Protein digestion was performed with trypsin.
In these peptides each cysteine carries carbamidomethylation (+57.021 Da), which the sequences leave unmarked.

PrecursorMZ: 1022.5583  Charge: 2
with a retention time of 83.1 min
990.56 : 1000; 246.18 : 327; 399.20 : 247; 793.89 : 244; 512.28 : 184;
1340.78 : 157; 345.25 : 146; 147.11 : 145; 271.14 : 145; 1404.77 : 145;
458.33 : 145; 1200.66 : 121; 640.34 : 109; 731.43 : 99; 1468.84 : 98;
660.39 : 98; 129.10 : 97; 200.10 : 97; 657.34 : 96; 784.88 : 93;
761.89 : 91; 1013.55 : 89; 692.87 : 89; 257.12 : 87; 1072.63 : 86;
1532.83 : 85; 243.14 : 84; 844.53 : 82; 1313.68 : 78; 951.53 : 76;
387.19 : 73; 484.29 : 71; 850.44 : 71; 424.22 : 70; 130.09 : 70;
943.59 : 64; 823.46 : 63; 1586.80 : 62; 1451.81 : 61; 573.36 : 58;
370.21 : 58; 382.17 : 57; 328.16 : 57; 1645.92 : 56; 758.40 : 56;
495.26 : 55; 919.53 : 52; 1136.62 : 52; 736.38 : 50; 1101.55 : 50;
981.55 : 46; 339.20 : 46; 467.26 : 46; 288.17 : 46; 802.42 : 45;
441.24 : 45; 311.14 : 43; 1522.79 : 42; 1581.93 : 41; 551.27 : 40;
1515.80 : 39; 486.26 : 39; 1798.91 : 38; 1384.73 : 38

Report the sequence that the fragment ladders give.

Converting the precursor at m/z 1022.5583 (2+) to neutral mass gives 2043.102 Da.

The y series goes from the C-terminus, and its starting value is water plus a proton (19.018):
y1 147.11: +128.09 = K
y2 246.18: +99.07 = V
y3 345.25: +99.07 = V
y4 458.33: +113.08 = L/I
y5 573.36: +115.03 = D
y6 660.39: +87.03 = S
y7 731.43: +71.04 = A
y8 844.53: +113.10 = L/I
y9 943.59: +99.06 = V
y10 1072.63: +129.04 = E
y? 1404.77: +332.14 = residues not identified by this step
y? 1532.83: +128.06 = Q
y? 1645.92: +113.09 = L/I
The whole peptide (MH+) lies 398.19 above the last y ion, matching residues not identified by this step

b series, N-terminal end first, starting from the mass of a proton (1.007):
b? 200.10: +199.09 = a gap consistent with A + Q
b? 271.14: +71.04 = A
b? 399.20: +128.06 = Q
b? 512.28: +113.08 = L/I
b? 640.34: +128.06 = Q
b? 1101.55: +461.21 = residues not identified by this step
b? 1384.73: +283.18 = residues not identified by this step
b? 1586.80: +202.07 = a gap consistent with A + M, or D + S

These steps get as far as [199.09 Da]AQLQ[332.14 Da]EVLASDLVVK, leaving the gaps open. L = Leu or Ile.

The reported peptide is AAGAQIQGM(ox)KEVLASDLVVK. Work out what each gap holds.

AAG accounts for the 199.09 gap (calc. 199.096).
GM(ox)K accounts for the 332.14 gap (calc. 332.152).
Calculated mass 2043.103 Da; observed 2043.102 Da.

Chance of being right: 99%
Peak identities: y1-H2O 129.10, y1-NH3 130.09, y1 147.11, b3 200.10, a4 243.14, y2 246.18, internal GAQ 257.12, b4 271.14, internal AGAQ 328.16, y3 345.25, internal QIQ 370.21, b5-NH3 382.17, internal LASD 387.19, b5 399.20, internal AQIQ 441.24, y4 458.33, a6 484.29, b6-NH3 495.26, b6 512.28, b11++ 551.27, y5 573.36, b7 640.34, b13++ 657.34, y6 660.39, b14++ 692.87, y7 731.43, b15++ 736.38, y14-NH3++ 758.40, b16-H2O++ 784.88, b16++ 793.89, y15++ 823.46, y8 844.53, b17++ 850.44, y18-CH4SO++ 919.53, y9 943.59, y18++ 951.53, parent-CH4SO++ 990.56, parent-H2O++ 1013.55, y10 1072.63, b11 1101.55, b13 1313.68, y13-CH4SO 1340.78, b14 1384.73, y13 1404.77, y14-CH4SO 1468.84, y14-NH3 1515.80, b16-CH4SO 1522.79, y14 1532.83, y15-CH4SO 1581.93, b16 1586.80, y15 1645.92, b18 1798.91